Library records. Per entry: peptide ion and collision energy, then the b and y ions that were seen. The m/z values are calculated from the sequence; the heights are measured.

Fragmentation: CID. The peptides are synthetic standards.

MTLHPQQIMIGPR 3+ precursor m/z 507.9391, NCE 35
peak(175.119, 1) y1
peak(221.642, 4) y4^2
peak(233.095, 5) b2
peak(242.123, 1) b4^2
peak(272.172, 5) y2
peak(287.163, 7) y5^2
peak(290.649, 1) b5^2
peak(329.193, 45) y3
peak(346.180, 1) b3
peak(354.679, 3) b6^2
peak(407.734, 2) y7^2
peak(418.708, 25) b7^2
peak(442.277, 70) y4
peak(475.250, 82) b8^2
peak(483.238, 10) b4
peak(520.289, 22) y9^2
peak(540.770, 76) b9^2
peak(573.318, 65) y5
peak(580.291, 1) b5
peak(588.819, 11) y10^2
peak(597.312, 33) b10^2
peak(625.823, 13) b11^2
peak(645.361, 66) y11^2
peak(674.349, 1) b12^2
peak(686.402, 13) y6
peak(695.885, 100) y12^2
peak(708.350, 4) b6
peak(814.460, 3) y7
peak(836.408, 16) b7
peak(942.519, 1) y8
peak(949.492, 17) b8
peak(1039.572, 3) y9
peak(1080.533, 8) b9
peak(1176.631, 1) y10

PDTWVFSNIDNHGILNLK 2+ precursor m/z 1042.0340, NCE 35
peak(314.135, 7) b3
peak(374.240, 11) y3
peak(487.324, 23) y4
peak(500.214, 14) b4
peak(512.283, 3) y9^2
peak(599.282, 18) b5
peak(600.408, 11) y5
peak(657.429, 26) y6
peak(669.362, 2) y12^2
peak(713.823, 1) b12^2
peak(742.896, 8) y13^2
peak(746.351, 17) b6
peak(792.431, 10) y14^2
peak(794.488, 24) y7
peak(798.876, 6) b14^2
peak(833.383, 7) b7
peak(885.470, 15) y15^2
peak(908.531, 58) y8
peak(912.439, 25) b16^2
peak(935.994, 74) y16^2
peak(947.426, 9) b8
peak(968.981, 24) b17^2
peak(993.508, 8) y17^2
peak(1023.558, 84) y9
peak(1060.510, 14) b9
peak(1136.642, 24) y10
peak(1175.537, 29) b10
peak(1250.685, 25) y11
peak(1289.580, 7) b11
peak(1337.717, 63) y12
peak(1426.639, 26) b12
peak(1483.660, 7) b13
peak(1484.786, 100) y13
peak(1583.854, 23) y14
peak(1596.744, 26) b14
peak(1709.828, 20) b15
peak(1769.933, 1) y15
peak(1823.871, 4) b16
peak(1936.955, 2) b17

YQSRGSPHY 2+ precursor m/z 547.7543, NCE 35
peak(182.081, 1) y1
peak(292.129, 4) b2
peak(319.140, 9) y2
peak(340.162, 1) b6^2
peak(388.688, 3) b7^2
peak(402.193, 1) y7^2
peak(416.193, 11) y3
peak(457.217, 100) b8^2
peak(466.223, 44) y8^2
peak(503.225, 1) y4
peak(535.262, 3) b4
peak(560.246, 2) y5
peak(592.284, 2) b5
peak(679.316, 23) b6
peak(716.347, 1) y6
peak(776.369, 6) b7
peak(803.379, 14) y7
peak(913.427, 4) b8
peak(931.438, 2) y8

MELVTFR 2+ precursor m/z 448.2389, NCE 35
peak(175.119, 1) y1
peak(261.090, 50) b2
peak(318.197, 2) y5^2
peak(322.187, 4) y2
peak(374.174, 27) b3
peak(382.719, 1) y6^2
peak(423.235, 31) y3
peak(473.243, 10) b4
peak(522.303, 36) y4
peak(574.291, 1) b5
peak(635.388, 100) y5
peak(721.359, 1) b6
peak(764.430, 15) y6

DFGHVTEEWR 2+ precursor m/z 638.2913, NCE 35
peak(263.103, 4) b2
peak(320.124, 1) b3
peak(329.153, 1) b6^2
peak(361.198, 49) y2
peak(410.203, 3) y6^2
peak(457.183, 37) b4
peak(458.196, 7) b8^2
peak(478.733, 39) y7^2
peak(490.241, 19) y3
peak(551.235, 14) b9^2
peak(556.251, 37) b5
peak(580.778, 87) y9^2
peak(619.283, 48) y4
peak(657.299, 10) b6
peak(720.331, 100) y5
peak(786.342, 11) b7
peak(819.400, 69) y6
peak(915.384, 33) b8
peak(956.458, 7) y7
peak(1013.480, 11) y8
peak(1101.464, 13) b9
peak(1160.548, 1) y9